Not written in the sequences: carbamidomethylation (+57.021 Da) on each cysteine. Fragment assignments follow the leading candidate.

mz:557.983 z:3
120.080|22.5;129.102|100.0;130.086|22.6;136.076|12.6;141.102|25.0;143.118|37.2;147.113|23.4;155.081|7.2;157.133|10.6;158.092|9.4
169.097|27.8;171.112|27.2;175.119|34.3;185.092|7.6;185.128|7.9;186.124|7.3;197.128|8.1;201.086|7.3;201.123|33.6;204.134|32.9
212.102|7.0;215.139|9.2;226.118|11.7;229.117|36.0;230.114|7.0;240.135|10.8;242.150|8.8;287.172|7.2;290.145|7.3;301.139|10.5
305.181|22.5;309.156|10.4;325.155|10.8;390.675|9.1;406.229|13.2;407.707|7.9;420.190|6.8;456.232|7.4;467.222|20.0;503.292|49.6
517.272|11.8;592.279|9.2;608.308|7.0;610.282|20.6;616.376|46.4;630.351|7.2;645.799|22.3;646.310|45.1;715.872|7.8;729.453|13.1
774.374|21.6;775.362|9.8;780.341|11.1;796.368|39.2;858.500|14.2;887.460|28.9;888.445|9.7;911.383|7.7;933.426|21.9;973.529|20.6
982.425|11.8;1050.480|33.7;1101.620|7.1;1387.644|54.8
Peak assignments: 175.119: y1 +R | 503.292: y4 +SQI | 616.376: y5 +L | 729.453: y6 +L | 858.500: y7 +E | 973.529: y8 +D | 1101.620: y9 +K | 715.872: y12^2 +AEE | 158.092: y1-17
Candidates, best first:
- KLAEEKDELLSQIR	almost certain
PTMs: none | Monoisotopic mass: 1670.9203 Da | Matched intensity: 17% | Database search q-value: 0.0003 | Protein match: Leucine-rich repeat flightless-interacting protein 2 (Lrrfip2, Q4V7E8) | Residues: 288-301 | Taxon: Rattus norvegicus

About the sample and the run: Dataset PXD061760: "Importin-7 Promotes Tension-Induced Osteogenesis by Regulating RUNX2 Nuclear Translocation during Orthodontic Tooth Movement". Source species: Rattus norvegicus. Sample conditions: material: bone marrow mesenchymal stem cells (lysate); pull-down: anti-IPO7 antibody; extract: immunoprecipitate. Protease: trypsin. The data come from Q Exactive. The software merged each recognised isotope cluster into one peak at charge 1.